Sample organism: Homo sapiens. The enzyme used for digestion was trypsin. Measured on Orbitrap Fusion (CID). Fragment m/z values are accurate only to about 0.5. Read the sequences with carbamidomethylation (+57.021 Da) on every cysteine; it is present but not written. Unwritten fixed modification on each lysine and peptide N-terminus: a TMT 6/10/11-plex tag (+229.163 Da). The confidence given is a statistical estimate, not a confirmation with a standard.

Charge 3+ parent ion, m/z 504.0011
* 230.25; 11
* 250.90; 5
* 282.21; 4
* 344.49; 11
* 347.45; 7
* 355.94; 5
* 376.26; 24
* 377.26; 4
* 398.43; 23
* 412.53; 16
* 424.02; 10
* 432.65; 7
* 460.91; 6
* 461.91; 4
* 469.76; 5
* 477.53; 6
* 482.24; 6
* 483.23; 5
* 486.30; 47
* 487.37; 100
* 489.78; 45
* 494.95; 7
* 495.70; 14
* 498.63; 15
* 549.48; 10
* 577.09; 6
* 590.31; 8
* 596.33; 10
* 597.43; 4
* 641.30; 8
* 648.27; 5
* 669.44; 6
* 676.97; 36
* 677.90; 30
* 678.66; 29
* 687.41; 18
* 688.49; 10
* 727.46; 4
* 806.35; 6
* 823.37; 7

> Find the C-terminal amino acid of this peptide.
Lysine (K).

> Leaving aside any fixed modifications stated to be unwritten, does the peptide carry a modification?
Modifications to report: none.

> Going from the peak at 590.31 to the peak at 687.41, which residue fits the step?
Peak-to-peak difference 97.10; matches proline (P), residue mass 97.05.

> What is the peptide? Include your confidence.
{"NRLPLPTIK": "high, 99%"}

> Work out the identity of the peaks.
y1 376.26 | y4 687.41 | b5^2 412.53 | y4^2 344.49 | y4+i 688.49 | b3-17 596.33 | y3 590.31 | b5 823.37 | y4-18 669.44 | b6^2 460.91 | b2-18 482.24 | b4^2 355.94 | y1+i 377.26 | b3-17+i 597.43